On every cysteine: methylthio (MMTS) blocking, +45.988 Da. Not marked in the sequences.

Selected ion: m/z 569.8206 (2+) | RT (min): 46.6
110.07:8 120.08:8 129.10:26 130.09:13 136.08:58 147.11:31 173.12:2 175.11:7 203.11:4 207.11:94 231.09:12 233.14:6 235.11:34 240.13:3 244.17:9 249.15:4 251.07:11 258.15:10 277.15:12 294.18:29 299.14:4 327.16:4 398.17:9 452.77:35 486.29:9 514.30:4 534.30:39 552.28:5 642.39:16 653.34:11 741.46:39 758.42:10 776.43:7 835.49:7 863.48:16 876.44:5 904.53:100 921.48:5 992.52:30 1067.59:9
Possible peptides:
1. AYYVRPIEK (confidence 0.90)
Mods: none | Elemental formula: C54H83N13O14 | Calculated mass: 1137.6182 Da | Matched intensity: 73% | Protein match: Pept_C1 domain-containing protein (HPBE_LOCUS12102, A0A183FV18) | Location: 56-64 | Protein's organism: Heligmosomoides polygyrus | Measured neutral mass: 1137.627 Da | Order not fixed by the main ion series: P6-I7
Ions assigned:
110.07 8 ?
120.08 8 ?
129.10 26 y1-H2O
130.09 13 y1-NH3
136.08 58 immonium Y
147.11 31 y1
173.12 2 ?
175.11 7 ?
203.11 4 ?
207.11 94 a2
231.09 12 ?
233.14 6 ?
235.11 34 ?
240.13 3 ?
244.17 9 ?
249.15 4 ?
251.07 11 ?
258.15 10 ?
277.15 12 ?
294.18 29 ?
299.14 4 ?
327.16 4 ?
398.17 9 b3
452.77 35 y7^2
486.29 9 y4
514.30 4 ?
534.30 39 y8^2
552.28 5 ?
642.39 16 y5
653.34 11 b5
741.46 39 y6
758.42 10 ?
776.43 7 ?
835.49 7 a7
863.48 16 b7
876.44 5 ?
904.53 100 y7
921.48 5 ?
992.52 30 b8
1067.59 9 y8

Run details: Species sampled: Heligmosomoides polygyrus bakeri. The sample: material: excretory-secretory products; time: L4 stage (6 days post infection). Proteins were proteolysed with trypsin. Acquired on LTQ Orbitrap Elite.